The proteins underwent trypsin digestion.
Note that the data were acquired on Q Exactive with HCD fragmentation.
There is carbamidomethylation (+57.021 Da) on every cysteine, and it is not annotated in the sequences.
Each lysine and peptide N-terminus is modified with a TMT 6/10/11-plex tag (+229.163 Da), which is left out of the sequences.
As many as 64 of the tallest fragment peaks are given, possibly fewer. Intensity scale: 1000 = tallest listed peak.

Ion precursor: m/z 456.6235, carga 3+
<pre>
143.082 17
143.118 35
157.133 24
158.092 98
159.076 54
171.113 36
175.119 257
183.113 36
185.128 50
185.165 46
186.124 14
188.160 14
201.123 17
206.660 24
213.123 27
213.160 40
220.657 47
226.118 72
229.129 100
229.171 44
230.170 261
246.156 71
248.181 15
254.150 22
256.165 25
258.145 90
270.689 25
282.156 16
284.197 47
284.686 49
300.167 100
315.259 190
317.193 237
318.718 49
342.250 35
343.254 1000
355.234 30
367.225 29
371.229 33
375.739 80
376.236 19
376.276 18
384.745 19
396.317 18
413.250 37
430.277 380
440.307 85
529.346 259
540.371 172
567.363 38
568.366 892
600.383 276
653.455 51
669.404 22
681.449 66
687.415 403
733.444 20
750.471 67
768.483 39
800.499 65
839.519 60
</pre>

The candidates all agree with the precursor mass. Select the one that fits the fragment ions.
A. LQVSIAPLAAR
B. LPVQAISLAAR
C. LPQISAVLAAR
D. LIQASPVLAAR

LPQISAVLAAR, option C.

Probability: 99%
Fragment ions:
- 343.254: b1
- 568.366: b3
- 687.415: y7
- 430.277: y4
- 600.383: y6
- 230.170: tag ion
- 529.346: y5
- 175.119: y1
- 317.193: y3
- 315.259: a1
- 540.371: a3
- 300.167: y3-NH3
- 229.129: y2-NH3
- 158.092: y1-NH3
- 258.145: SAV internal
- 440.307: b2
- 226.118: PQ internal
- 246.156: y2
- 750.471: b5-H2O
- 681.449: b4
- 800.499: y8
- 839.519: b6
- 159.076: SA internal
- 653.455: a4
- 185.128: LA internal
- 284.197: AVL internal
- 185.165: VL-CO internal
- 213.160: VL internal
- 768.483: b5
- 413.250: y4-NH3
- 171.113: AV internal
- 183.113: IS-H2O internal
- 143.118: AV-CO internal
- 371.229: ISAV internal
- 355.234: AVLA internal
- 256.165: LAA internal
- 157.133: LA-CO internal
- 669.404: y7-H2O
- 143.082: AA internal
- 201.123: IS internal